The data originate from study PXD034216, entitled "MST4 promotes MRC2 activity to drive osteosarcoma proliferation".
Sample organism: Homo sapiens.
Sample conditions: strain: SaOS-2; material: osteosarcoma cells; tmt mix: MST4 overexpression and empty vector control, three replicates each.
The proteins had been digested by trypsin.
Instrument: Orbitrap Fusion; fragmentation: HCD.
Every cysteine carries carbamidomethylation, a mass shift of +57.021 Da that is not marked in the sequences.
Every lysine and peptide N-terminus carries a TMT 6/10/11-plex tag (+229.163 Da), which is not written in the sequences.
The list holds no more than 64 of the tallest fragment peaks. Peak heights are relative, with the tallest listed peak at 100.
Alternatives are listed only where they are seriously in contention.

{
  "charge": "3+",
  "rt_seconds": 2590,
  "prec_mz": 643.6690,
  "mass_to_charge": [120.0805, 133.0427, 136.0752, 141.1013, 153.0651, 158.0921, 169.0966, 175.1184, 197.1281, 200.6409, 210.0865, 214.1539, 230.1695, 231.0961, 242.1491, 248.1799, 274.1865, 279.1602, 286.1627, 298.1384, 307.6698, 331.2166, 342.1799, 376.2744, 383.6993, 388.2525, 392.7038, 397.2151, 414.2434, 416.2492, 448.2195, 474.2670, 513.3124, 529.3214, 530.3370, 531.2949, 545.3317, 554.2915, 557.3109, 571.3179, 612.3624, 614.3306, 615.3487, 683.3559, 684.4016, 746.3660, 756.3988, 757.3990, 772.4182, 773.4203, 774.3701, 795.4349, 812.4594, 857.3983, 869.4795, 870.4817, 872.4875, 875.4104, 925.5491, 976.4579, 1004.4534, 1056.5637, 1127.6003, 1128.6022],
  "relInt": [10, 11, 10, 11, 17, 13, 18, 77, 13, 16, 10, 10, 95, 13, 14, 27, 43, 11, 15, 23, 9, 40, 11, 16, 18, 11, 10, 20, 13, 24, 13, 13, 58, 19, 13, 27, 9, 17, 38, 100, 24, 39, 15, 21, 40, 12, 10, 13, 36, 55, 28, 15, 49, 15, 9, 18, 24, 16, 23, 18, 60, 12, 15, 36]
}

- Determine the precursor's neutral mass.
  Using (m/z − 1.00728) × 3, the mass is 1927.985 Da.

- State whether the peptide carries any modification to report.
  No, there is none to report.

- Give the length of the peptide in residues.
  15 amino acid residues.

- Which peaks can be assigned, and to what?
  - 175.1184: y1 +R
- 274.1865: y2 +V
- 474.2670: y4 +AE
- 571.3179: y5 +P
- 286.1627: y5(2+)
- 684.4016: y6 +L
- 812.4594: y7 +Q
- 925.5491: y8 +I
- 331.2166: b1 +T
- 557.3109: b3 +PE
- 614.3306: b4 +G
- 774.3701: b5 +C
- 875.4104: b6 +T
- 1004.4534: b7 +E
- 158.0921: y1-NH3
- 554.2915: y5-NH3
- 795.4349: y7-NH3
- 857.3983: b6-H2O
- 529.3214: a3
- 746.3660: a5
- 976.4579: a7
- 141.1013: internal-PA-CO
- 169.0966: internal-PA
- 214.1539: internal-IQ-CO
- 231.0961: internal-TE
- 242.1491: internal-IQ
- 298.1384: internal-PAE
- 133.0427: immonium C(cam)
- 230.1695: cleaved tag

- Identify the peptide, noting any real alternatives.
  TPEGCTEIQLPAEVR
Match confidence: 0.99

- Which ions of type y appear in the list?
  y1, y2, y4, y5, y6, y7 and y8.